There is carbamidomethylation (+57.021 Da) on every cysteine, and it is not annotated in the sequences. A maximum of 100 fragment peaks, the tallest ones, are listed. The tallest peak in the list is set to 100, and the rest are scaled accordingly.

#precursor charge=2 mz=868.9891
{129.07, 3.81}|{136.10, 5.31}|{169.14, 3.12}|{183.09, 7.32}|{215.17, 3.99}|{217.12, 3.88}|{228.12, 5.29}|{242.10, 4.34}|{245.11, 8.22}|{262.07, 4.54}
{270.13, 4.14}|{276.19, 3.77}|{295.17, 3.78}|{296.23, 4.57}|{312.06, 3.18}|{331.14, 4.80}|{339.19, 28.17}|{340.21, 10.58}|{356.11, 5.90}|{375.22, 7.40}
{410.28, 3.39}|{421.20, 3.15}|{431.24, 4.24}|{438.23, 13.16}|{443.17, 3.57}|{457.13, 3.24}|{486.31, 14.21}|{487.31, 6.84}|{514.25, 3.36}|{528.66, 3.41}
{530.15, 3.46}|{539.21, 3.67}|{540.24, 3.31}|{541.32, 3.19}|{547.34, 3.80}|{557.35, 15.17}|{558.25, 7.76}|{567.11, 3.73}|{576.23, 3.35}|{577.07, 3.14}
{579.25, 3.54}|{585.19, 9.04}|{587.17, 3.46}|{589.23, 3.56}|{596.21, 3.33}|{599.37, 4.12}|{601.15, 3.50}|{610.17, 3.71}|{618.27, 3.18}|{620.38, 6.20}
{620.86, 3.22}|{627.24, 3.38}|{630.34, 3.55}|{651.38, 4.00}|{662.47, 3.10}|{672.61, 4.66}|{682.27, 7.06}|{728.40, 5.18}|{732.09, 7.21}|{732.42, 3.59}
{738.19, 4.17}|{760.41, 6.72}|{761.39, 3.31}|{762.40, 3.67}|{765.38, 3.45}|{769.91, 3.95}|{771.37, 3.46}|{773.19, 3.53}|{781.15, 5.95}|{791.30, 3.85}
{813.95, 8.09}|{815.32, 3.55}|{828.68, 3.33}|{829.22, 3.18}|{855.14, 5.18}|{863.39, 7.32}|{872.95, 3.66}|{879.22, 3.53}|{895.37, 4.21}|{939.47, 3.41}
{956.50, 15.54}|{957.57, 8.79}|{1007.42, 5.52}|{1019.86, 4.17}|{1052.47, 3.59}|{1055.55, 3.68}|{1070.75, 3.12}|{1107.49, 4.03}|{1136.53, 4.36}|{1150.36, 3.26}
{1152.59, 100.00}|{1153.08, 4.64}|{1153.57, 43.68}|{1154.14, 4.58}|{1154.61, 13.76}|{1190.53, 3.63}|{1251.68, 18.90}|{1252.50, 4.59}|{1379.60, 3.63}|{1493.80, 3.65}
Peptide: FPLQVPVPVTVEQGAR
Certainty: near certain, 99%
Modified residues: none
Formula: C80H129N21O22
Monoisotopic mass: 1735.9621 Da
Precursor mass error: +0.9 ppm
Share of listed intensity explained: 34%
Backbone bonds with an ion: 7 of 15
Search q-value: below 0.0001
Protein: Cell wall hydrolase/autolysin (Tery_4034, Q10XH3)
Protein positions: 350-365
Protein's organism: Trichodesmium erythraeum
Neutral mass: 1735.964 Da
Residues whose order the peaks leave open: F1-P2, L3-Q4, P8-V9, T10-E12, Q13-R16
Interpreted peaks: 217.12 is a2+, 245.11 is b2+, 431.24 is y4+, 486.31 is b4+, 557.35 is a5+, 585.19 is b5+, 682.27 is b6+, 760.41 is y7+, 761.39 is y7+ isotope, 939.47 is y9-NH3+, 956.50 is y9+, 957.57 is y9+ isotope, 1055.55 is y10+, 1152.59 is y11+, 1251.68 is y12+, 1252.50 is y12+ isotope

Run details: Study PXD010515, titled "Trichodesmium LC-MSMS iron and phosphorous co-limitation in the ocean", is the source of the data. The sample under study is from Trichodesmium erythraeum IMS101. Experimental condition: strain: IMS101. Enzyme used for proteolysis: trypsin. Analysis was carried out on Orbitrap Fusion. Fragment m/z values are accurate only to about 0.5.